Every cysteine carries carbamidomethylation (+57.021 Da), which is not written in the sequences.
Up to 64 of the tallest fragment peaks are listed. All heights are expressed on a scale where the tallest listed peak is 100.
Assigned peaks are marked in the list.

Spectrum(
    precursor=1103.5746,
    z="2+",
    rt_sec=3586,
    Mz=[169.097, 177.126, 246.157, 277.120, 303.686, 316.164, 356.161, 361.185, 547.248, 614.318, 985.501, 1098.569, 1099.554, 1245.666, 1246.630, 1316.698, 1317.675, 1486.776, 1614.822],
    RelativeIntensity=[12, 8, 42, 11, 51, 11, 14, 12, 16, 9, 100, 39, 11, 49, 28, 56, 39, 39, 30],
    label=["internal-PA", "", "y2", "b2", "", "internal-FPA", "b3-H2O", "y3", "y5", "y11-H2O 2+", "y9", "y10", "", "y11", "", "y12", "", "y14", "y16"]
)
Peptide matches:
* EFPAFGAGLAFLPLLDADDAR | 90%
Mods: none
Chemical formula: C103H152N24O30
Precursor mass error: +10.9 ppm
Matched intensity: 76%
Residues the ladder does not order: E1-F2, P3-F5, G6-A7, G8-L9, P13-D16, A17-D18, A20-R21

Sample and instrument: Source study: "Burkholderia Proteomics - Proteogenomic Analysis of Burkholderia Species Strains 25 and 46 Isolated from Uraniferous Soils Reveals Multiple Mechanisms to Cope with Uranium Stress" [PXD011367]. The sample was taken from Burkholderia sp. H5.7(2011). The sample: strain: SRS-46; genome: SAMN08567954; material: cells; treatment: uranyl nitrate; dose: 1000 µM uranium; time: 1 day; medium: 4 M medium with 0.04% yeast extract. Digest: trypsin. The mass spectrometer was Q Exactive.